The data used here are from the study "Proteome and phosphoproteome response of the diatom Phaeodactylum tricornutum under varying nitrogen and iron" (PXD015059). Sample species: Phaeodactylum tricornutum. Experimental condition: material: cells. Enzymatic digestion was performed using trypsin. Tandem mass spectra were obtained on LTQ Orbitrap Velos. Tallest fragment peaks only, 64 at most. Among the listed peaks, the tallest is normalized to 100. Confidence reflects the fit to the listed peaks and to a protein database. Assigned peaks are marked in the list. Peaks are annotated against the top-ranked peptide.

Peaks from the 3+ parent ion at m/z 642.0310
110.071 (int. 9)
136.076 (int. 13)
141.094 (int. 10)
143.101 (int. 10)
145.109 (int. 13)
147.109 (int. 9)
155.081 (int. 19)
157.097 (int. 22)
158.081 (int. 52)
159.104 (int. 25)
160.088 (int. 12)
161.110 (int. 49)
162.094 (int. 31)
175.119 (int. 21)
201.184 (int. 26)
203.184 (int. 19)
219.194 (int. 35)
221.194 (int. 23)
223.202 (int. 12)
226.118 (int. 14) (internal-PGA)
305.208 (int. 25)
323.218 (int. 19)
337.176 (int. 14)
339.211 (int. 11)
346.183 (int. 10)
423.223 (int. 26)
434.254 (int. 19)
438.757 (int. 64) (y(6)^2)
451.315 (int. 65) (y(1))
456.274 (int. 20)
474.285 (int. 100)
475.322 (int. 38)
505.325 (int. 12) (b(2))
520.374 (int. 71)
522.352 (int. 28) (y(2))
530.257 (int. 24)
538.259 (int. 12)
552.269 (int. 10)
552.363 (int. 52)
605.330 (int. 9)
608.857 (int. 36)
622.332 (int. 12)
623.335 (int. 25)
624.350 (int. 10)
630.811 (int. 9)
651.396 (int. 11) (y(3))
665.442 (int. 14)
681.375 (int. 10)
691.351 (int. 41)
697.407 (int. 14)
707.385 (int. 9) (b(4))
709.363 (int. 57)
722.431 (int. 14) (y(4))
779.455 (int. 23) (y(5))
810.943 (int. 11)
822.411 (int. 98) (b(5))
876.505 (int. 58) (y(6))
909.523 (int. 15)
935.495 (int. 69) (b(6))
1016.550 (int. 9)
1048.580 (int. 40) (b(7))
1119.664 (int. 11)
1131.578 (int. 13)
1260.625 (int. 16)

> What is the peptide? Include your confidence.
1) (+304.21)-TVSDDILPGAEAK(+304.21), probability 0.99